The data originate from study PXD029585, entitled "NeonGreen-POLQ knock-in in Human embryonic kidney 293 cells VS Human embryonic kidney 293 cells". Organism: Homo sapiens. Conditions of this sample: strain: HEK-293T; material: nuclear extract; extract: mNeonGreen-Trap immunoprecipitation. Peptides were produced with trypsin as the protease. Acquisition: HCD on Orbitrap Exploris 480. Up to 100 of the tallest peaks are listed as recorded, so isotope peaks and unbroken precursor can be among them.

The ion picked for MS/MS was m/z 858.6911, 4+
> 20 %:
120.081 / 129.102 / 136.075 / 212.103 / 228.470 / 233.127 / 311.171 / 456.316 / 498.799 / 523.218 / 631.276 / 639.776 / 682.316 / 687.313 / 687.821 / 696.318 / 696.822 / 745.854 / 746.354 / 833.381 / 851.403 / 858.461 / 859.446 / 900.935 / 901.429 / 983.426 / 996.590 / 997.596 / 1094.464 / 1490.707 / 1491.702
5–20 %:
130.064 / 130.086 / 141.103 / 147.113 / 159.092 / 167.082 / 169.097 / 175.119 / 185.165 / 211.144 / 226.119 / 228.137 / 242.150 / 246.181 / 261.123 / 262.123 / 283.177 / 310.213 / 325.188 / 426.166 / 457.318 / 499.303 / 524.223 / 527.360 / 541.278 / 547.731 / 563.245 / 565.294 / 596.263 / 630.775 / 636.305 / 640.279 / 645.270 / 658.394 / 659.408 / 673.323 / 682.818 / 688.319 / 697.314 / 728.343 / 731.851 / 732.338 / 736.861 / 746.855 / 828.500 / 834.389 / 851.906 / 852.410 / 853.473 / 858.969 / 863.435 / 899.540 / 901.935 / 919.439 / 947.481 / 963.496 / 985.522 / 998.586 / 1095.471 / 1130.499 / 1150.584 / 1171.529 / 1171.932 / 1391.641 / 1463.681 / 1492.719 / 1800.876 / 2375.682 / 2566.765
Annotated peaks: 147.113 (y1 +K), 246.181 (y2 +V), 456.316 (y4 +PL), 527.360 (y5 +A), 658.394 (y6 +M), 828.500 (y8 +GL), 899.540 (y9 +A), 996.590 (y10 +P), 498.799 (y10^2), 1094.464 (b10), 547.731 (b10^2), 596.263 (b11^2 +P), 639.776 (b12^2 +S), 1391.641 (b13 +L), 696.318 (b13^2), 1490.707 (b14 +V), 745.854 (b14^2), 851.403 (b16^2 +PN), 1800.876 (b17 +V), 900.935 (b17^2), 129.102 (y1-H2O), 130.086 (y1-NH3), 630.775 (b12-H2O^2), 687.313 (b13-H2O^2), 141.103 (int PA-CO), 169.097 (int PA), 211.144 (int LP), 212.103 (int PN), 226.119 (int PAG), 233.127 (int PY-CO), 242.150 (int AGL), 261.123 (int PY), 310.213 (int LVP), 311.171 (int VPN), 426.166 (int YFD), 523.218 (int PYFD), 541.278 (int PAGLMA), 636.305 (int PYFDL), 120.081 (imm. F), 136.075 (imm. Y), 457.318 (y4 isotope), 499.303 (y10^2 isotope), 524.223 (int PYFD isotope), 631.276 (b12-H2O^2 isotope), 640.279 (b12^2 isotope), 687.821 (b13-H2O^2 isotope), 688.319 (b13-H2O^2 2nd isotope), 696.822 (b13^2 isotope), 746.354 (b14^2 isotope), 746.855 (b14^2 2nd isotope), 851.906 (b16^2 isotope), 852.410 (b16^2 2nd isotope), 997.596 (y10 isotope), 1095.471 (b10 isotope), 1491.702 (b14 isotope)
Interpretation: [-17.0265]-QGPPHINHDDPSLVPNVPYFDLPAGLMAPLVK (0.90)
Molecular formula: C159H239N39O44S
Residues whose order the peaks leave open: Q1-D10, P15-N16, P18-L22, G25-L26, P29-L30